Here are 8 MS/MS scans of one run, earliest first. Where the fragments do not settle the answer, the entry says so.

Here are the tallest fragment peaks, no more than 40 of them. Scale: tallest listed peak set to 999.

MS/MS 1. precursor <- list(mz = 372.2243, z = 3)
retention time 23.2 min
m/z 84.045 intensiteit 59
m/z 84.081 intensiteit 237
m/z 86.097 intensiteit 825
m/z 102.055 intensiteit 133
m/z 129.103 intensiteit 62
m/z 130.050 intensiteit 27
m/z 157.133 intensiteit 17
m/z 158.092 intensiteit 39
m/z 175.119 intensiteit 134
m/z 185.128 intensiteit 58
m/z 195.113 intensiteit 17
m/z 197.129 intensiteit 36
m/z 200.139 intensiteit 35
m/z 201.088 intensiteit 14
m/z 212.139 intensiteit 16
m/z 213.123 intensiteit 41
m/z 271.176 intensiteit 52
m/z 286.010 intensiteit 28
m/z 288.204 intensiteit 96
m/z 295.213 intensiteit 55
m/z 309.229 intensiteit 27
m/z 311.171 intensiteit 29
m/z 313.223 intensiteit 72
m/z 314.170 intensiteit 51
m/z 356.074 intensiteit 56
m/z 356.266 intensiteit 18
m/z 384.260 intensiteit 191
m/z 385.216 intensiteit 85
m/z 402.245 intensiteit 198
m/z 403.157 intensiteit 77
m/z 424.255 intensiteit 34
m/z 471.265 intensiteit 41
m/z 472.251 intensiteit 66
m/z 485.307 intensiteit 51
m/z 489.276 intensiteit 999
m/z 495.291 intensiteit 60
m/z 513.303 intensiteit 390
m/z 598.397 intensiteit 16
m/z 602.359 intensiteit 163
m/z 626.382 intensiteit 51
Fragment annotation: y(1) +R at 175.119; y(2) +L at 288.204; y(3) +N at 402.245; y(4) +S at 489.276; y(5) +I at 602.359; b(2) +KA at 200.139; b(3) +L at 313.223; b(4) +A at 384.260; b(5) +E at 513.303; b(6) +I at 626.382; y(1)-NH3 at 158.092; y(2)-NH3 at 271.176; y(3)-NH3 at 385.216; y(4)-H2O at 471.265; y(4)-NH3 at 472.251; b(3)-H2O at 295.213; b(5)-H2O at 495.291; a(4) at 356.266; a(5) at 485.307; int AL-CO at 157.133; int AL at 185.128; int AE at 201.088; int LAE at 314.170; immonium E-H2O at 84.045; immonium K-NH3 at 84.081; immonium L/I at 86.097; immonium E at 102.055
ID: KALAEISNLR
How sure: high
Precursor mass error: +0.4 ppm | Explained intensity: 90% | Stretches of unproven order: K1-A2

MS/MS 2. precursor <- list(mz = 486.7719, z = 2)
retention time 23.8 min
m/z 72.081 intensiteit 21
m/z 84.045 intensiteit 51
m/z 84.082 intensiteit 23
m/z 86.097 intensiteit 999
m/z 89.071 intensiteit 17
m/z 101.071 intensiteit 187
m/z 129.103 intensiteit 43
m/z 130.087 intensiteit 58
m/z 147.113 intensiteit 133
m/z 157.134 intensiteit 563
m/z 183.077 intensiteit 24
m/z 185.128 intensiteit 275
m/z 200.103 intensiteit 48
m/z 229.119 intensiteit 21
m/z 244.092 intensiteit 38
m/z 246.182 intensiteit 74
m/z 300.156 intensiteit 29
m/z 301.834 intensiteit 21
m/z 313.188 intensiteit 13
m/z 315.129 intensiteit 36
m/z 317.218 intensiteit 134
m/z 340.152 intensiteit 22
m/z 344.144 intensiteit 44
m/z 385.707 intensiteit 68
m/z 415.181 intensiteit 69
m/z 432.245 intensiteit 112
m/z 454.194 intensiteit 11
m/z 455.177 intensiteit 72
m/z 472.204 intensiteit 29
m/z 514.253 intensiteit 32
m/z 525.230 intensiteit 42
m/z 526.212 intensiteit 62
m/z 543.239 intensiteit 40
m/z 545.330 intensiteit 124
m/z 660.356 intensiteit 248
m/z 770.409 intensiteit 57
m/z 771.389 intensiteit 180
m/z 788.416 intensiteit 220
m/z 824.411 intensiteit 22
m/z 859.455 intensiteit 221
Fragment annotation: y(1) +K at 147.113; y(2) +V at 246.182; y(3) +A at 317.218; y(4) +D at 432.245; y(5) +L at 545.330; y(6) +D at 660.356; y(7) +Q at 788.416; y(8) +A at 859.455; b(2) +LA at 185.128; b(3) +Q at 313.188; y(1)-H2O at 129.103; y(1)-NH3 at 130.087; y(7)-H2O at 770.409; y(7)-NH3 at 771.389; y(7)-H2O^2+ at 385.707; a(2) at 157.134; int AQ at 200.103; int DL at 229.119; int QD at 244.092; int LDA at 300.156; int AQD at 315.129; int DLD at 344.144; int DLDA at 415.181; int QDLD at 472.204; immonium V at 72.081; immonium Q-NH3 at 84.045; immonium K-NH3 at 84.082; immonium L/I at 86.097; immonium Q at 101.071
ID: LAQDLDAVK
How sure: high
Precursor mass error: +0.5 ppm | Explained intensity: 92% | Stretches of unproven order: none

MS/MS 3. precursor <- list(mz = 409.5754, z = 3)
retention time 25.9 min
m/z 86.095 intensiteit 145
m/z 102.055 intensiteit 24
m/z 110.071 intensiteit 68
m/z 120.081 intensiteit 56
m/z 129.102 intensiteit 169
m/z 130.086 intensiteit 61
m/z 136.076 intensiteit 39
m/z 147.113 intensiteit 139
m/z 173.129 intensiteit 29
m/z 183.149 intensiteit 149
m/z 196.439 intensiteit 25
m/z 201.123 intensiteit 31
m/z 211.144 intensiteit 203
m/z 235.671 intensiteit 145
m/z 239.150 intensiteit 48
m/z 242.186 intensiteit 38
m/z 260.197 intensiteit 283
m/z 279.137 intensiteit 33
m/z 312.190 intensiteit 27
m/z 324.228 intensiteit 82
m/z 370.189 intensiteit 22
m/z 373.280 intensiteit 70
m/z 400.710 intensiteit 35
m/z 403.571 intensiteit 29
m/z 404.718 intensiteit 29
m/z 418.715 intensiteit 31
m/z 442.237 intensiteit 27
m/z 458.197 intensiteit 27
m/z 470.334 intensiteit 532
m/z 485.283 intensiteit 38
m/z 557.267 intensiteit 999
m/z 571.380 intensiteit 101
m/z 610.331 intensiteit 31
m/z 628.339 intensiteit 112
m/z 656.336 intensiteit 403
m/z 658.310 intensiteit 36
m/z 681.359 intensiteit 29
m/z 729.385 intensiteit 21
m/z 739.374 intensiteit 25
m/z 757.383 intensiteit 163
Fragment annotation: y(1) +K at 147.113; y(2) +L at 260.197; y(3) +I at 373.280; y(4) +P at 470.334; y(4)^2+ at 235.671; y(5) +T at 571.380; b(4) at 442.237; b(5) +D at 557.267; b(5)^2+ at 279.137; b(6) +V at 656.336; b(7) +T at 757.383; y(1)-H2O at 129.102; y(1)-NH3 at 130.086; y(2)-H2O at 242.186; b(2)-NH3 at 239.150; b(2)-NH3^2+ at 120.081; b(7)-H2O at 739.374; b(7)-H2O^2+ at 370.189; b(8)-H2O^2+ at 418.715; a(6) at 628.339; a(7) at 729.385; prec-H2O^3+ at 403.571; int VT-CO at 173.129; int PI-CO at 183.149; int VT at 201.123; int PI at 211.144; int TPI at 312.190; int PIL at 324.228; int REGD at 458.197; immonium L/I at 86.095; immonium E at 102.055
ID: VREGDVTPILK
How sure: high
Precursor mass error: +1.1 ppm | Explained intensity: 93% | Stretches of unproven order: V1-G4

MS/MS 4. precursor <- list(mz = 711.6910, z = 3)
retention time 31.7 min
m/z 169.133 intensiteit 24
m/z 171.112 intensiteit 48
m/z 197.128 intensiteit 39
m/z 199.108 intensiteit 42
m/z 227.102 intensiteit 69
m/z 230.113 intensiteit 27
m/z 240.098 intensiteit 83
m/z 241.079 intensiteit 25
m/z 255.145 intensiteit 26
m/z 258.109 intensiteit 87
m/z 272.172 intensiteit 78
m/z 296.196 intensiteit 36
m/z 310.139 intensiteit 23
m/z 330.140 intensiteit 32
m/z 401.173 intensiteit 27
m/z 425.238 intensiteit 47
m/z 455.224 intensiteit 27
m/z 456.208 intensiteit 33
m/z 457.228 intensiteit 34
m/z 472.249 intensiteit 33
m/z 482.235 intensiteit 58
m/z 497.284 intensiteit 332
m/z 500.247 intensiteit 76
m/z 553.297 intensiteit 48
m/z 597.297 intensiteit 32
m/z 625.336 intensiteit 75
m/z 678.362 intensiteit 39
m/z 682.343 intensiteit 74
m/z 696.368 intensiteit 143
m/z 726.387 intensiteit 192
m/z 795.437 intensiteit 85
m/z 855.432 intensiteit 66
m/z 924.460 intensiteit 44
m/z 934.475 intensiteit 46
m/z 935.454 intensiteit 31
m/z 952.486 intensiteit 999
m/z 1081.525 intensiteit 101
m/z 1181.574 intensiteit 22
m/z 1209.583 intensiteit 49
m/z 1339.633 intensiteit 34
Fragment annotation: y(2) +PR at 272.172; y(4) +PQ at 497.284; y(5) +Q at 625.336; y(6) +T at 726.387; y(7) +E at 855.432; y(8) +P at 952.486; y(9) +E at 1081.525; y(10) +Q at 1209.583; b(2) +VA at 171.112; b(7) at 500.247; b(8) +P at 597.297; b(9) +V at 696.368; b(10) +V at 795.437; b(13) +EQE at 1181.574; y(2)-NH3 at 255.145; y(8)-H2O at 934.475; y(8)-NH3 at 935.454; b(7)-H2O at 482.235; b(9)-H2O at 678.362; a(7) at 472.249; int PV-CO at 169.133; int PV at 197.128; int EP-CO at 199.108; int EP at 227.102; int TQ at 230.113; int EQ-H2O at 240.098; int EQ at 258.109; int PVV at 296.196; int PVVE at 425.238; int TQPQ at 455.224; int PETQ at 456.208; int PVVEQ at 553.297; int PVVEQE at 682.343
ID: VASGGGAPVVEQEPETQPQPR
How sure: high
Precursor mass error: +0.6 ppm | Explained intensity: 94% | Stretches of unproven order: V1-A2, S3-A7, P18-Q19, P20-R21

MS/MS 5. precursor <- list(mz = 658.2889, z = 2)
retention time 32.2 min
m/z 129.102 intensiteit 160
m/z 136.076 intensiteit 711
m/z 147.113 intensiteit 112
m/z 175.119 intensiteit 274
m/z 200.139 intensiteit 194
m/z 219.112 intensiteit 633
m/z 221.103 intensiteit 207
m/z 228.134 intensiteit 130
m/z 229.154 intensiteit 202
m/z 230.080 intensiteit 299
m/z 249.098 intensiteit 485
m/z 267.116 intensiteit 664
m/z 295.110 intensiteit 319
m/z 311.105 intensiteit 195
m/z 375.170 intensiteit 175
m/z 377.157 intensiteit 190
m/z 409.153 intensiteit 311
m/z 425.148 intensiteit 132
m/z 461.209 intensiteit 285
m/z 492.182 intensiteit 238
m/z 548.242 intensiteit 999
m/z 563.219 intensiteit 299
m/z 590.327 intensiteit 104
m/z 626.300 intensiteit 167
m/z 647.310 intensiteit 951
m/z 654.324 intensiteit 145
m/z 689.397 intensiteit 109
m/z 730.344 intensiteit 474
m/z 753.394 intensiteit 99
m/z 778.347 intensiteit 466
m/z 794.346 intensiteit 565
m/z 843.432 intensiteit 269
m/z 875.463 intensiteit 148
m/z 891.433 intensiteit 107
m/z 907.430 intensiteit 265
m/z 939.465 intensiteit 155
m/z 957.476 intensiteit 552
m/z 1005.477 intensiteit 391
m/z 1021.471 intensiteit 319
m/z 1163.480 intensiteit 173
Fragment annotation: y(1) +R at 175.119; y(5) at 461.209; y(6) +S at 548.242; y(7) +V at 647.310; y(8) +M at 778.347; y(9) +L at 891.433; y(10) +N at 1005.477; b(2) +YM[+15.9949] at 311.105; b(3) +N at 425.148; int M[+15.9949]NL at 375.170; immonium Y at 136.076
ID: YM[+15.9949]NLMVSGGGDR
How sure: low
Other candidates: YMNLM[+15.9949]VSGGGDR (very low)
These differ only in where the modification sits.

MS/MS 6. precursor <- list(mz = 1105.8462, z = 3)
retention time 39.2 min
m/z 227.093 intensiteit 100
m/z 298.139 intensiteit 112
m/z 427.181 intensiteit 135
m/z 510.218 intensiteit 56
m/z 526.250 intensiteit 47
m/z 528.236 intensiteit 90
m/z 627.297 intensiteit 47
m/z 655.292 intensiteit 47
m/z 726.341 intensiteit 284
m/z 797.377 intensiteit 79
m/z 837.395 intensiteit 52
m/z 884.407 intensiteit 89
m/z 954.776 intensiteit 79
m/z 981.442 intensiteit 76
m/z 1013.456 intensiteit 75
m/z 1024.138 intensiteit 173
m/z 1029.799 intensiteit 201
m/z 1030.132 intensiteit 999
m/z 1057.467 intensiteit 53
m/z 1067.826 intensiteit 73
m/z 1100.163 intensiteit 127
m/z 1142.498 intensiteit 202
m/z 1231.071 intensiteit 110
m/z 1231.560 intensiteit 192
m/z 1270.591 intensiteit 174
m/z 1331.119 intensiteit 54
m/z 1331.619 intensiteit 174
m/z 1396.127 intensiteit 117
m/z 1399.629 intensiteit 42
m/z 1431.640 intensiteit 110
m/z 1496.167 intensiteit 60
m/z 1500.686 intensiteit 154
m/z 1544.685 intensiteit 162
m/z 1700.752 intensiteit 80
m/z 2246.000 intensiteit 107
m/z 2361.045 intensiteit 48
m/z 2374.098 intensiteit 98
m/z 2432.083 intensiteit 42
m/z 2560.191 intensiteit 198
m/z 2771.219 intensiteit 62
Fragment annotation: y(4) at 528.236; y(6) +PT at 726.341; y(7) +A at 797.377; y(8) +S at 884.407; y(9) +E at 1013.456; y(10) +E at 1142.498; y(11) +K at 1270.591; y(12) +E at 1399.629; y(13) +T at 1500.686; y(15) +AE at 1700.752; y(20) at 2246.000; y(21) +K at 2374.098; y(22)^2+ +S at 1231.071; y(23) +V at 2560.191; y(24)^2+ +T at 1331.119; b(5) at 526.250; b(6) +E at 655.292; b(22) at 2432.083; y(11)-NH3^2+ at 627.297; y(19)-NH3^2+ at 1057.467; b(8)-H2O at 837.395; b(26)-NH3 at 2771.219; prec-NH3^3+ at 1100.163; int PEA at 298.139; int PEAE at 427.181
ID: DLPEAETVSKDETSLAETEKEESAPTHEDK
How sure: high
Precursor mass error: +0.2 ppm | Explained intensity: 49% | Stretches of unproven order: D1-A5, D11-L15, A16-E17, P25-T26, H27-K30

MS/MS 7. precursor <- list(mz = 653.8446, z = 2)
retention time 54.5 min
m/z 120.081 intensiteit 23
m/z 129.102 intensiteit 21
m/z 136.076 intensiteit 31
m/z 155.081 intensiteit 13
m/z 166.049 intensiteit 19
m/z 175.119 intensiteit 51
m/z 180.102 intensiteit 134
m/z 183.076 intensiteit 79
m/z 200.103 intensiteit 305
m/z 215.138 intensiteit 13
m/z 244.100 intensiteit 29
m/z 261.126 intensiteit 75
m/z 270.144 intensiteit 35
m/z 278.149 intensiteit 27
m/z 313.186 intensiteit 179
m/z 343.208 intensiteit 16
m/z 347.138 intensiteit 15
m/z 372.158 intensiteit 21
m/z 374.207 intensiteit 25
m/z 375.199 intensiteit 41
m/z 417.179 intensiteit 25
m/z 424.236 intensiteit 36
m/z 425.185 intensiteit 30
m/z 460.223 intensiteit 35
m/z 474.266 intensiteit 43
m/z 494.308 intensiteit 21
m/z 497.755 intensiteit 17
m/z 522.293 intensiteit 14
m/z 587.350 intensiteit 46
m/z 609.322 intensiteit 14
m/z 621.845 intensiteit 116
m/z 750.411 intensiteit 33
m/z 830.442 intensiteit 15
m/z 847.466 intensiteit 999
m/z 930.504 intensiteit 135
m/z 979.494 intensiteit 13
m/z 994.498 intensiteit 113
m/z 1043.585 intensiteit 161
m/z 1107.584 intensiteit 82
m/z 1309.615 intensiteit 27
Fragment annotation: y(1) +R at 175.119; y(3) +AE at 375.199; y(4) +V at 474.266; y(5) +L at 587.350; y(6) +Y at 750.411; y(7) +P at 847.466; y(7)^2+ at 424.236; y(8) +M[+15.9949] at 994.498; y(8)^2+ at 497.755; y(9) +L at 1107.584; b(2) +AQ at 200.103; b(3) +L at 313.186; b(4) +M[+15.9949] at 460.223; y(7)-NH3 at 830.442; y(8)-CH4SO at 930.504; y(9)-CH4SO at 1043.585; y(10)-H2O^2+ at 609.322; b(2)-NH3 at 183.076; prec-CH4SO^2+ at 621.845; int LM[+15.9949] at 261.126; int PYL at 374.207; immonium Y at 136.076
ID: AQLM[+15.9949]PYLVAER
How sure: high
Precursor mass error: -0.4 ppm | Explained intensity: 84% | Stretches of unproven order: A1-Q2, A9-E10

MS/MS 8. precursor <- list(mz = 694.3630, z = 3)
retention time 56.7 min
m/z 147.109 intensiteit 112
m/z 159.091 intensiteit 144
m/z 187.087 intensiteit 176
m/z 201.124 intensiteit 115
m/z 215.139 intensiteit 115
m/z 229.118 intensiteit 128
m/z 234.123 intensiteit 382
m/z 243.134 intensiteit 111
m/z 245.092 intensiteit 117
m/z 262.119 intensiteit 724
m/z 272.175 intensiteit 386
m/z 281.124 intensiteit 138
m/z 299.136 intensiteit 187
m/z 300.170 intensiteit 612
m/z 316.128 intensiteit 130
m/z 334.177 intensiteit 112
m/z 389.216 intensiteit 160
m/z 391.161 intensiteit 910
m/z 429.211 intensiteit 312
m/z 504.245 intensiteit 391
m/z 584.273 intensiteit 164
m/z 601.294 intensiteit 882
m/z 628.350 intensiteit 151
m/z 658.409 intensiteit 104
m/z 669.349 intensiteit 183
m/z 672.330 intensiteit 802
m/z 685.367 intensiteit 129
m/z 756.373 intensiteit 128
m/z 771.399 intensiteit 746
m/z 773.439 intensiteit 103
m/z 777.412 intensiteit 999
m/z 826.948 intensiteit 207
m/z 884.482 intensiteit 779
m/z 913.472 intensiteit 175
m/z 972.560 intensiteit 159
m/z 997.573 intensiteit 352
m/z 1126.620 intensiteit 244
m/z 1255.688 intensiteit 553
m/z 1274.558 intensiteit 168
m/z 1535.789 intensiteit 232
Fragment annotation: y(6) at 658.409; y(7) +D at 773.439; y(9) +AK at 972.560; y(12) +PAD at 1255.688; y(12)^2+ at 628.350; y(13)^2+ +N at 685.367; y(15)^2+ +PS at 777.412; y(16)^2+ +V at 826.948; b(2) +LW at 300.170; b(3) +E at 429.211; y(15)-H2O at 1535.789; a(2) at 272.175; int PSN-H2O at 281.124; int PSN at 299.136; immonium W at 159.091
ID: LWEVPSNPADAKDTPTIVK
How sure: fairly high
Precursor mass error: -8.1 ppm | Explained intensity: 35% | Stretches of unproven order: L1-W2, P5-S6, P8-D10, A11-K12, T14-K19
Likely co-fragmented peptide: NFEIIVAPDANGK/2 at m/z 694.36, with b(2) at 262.119; y(4) at 389.216; b(3) at 391.161; b(4) at 504.245; y(6) at 601.294; y(7) at 672.330; y(8) at 771.399; b(8) at 884.482

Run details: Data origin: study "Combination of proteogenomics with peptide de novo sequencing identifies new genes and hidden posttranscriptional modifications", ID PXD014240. Sampled organism(s): Sordaria macrospora. Recorded for this sample: strain: R19027 (wild type); genotype: wild type; genome: PRJNA391581; material: mycelium; time: 7 days; medium: BMM liquid medium; method: trypsin digestion, pH 8. Proteolysis was carried out with trypsin.